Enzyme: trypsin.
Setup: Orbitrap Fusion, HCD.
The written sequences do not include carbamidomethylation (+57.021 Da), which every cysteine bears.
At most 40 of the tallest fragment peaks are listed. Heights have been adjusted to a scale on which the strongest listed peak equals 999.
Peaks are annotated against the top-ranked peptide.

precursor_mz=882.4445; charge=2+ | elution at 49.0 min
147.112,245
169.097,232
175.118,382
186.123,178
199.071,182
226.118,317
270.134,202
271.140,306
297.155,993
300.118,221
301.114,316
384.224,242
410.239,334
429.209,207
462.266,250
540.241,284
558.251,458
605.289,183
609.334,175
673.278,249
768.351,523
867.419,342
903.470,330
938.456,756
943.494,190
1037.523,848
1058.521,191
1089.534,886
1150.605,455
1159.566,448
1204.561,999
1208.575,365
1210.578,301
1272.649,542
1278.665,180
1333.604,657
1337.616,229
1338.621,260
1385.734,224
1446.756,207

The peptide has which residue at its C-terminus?
It is lysine (K).

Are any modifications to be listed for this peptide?
No.

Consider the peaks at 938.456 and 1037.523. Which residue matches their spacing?
The residue mass of valine (V) is 99.068, which matches the gap of 99.067.

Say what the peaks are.
y(1) (147.112), b(2)-H2O (199.071), int(PAQ) (297.155), b(3)-H2O (300.118), int(PAQI) (410.239), y(5) (605.289), y(6) (768.351), y(7) (867.419), y(8) (938.456), y(9) (1037.523), y(10) (1150.605), y(11) (1278.665), y(13) (1446.756)

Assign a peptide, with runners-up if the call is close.
1. DTTPAQIVAVYNNTEK - confident, 99%

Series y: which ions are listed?
y1, y5, y6, y7, y8, y9, y10, y11 and y13.

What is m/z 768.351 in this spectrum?
The ion y(6) gives the peak at m/z 768.351; it corresponds to the last 6 residues (YNNTEK), charge 1+.

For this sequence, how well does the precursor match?
m/z (calc) = 882.4441; error = +0.4 ppm.

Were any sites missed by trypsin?
No site was missed.